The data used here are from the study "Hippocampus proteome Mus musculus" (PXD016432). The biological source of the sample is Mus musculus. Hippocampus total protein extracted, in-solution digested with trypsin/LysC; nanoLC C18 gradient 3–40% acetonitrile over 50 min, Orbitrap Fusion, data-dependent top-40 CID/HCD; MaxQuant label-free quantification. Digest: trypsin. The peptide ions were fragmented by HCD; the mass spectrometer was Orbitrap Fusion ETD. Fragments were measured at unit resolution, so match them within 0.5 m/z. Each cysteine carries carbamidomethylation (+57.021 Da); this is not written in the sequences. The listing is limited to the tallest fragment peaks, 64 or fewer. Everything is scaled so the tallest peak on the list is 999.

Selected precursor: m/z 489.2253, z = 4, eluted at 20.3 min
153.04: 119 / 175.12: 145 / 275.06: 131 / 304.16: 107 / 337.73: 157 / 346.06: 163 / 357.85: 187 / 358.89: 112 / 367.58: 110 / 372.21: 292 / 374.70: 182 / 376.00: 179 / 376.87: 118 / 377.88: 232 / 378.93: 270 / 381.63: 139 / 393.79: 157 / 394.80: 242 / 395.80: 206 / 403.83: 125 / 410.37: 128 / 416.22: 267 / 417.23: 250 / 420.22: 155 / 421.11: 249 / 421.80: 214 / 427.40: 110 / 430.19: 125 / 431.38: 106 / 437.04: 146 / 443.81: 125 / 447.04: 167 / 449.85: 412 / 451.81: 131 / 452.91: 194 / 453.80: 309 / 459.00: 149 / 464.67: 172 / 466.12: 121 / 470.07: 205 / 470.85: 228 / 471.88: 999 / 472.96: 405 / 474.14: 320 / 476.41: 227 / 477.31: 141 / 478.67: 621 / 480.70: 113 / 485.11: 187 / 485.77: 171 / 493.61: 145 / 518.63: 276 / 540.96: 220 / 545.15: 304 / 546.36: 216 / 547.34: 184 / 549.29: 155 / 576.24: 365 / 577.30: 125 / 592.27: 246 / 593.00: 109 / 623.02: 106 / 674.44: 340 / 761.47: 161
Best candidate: (+43.01)-HHEDEIDHHSKEIER (moderate)
Observed mass: 1952.872 Da
Assigned peaks: 175.12 y1, 304.16 y2, 449.85 y7(2+), 518.63 y8(2+), 576.24 y9(2+), 674.44 y5, 761.47 y6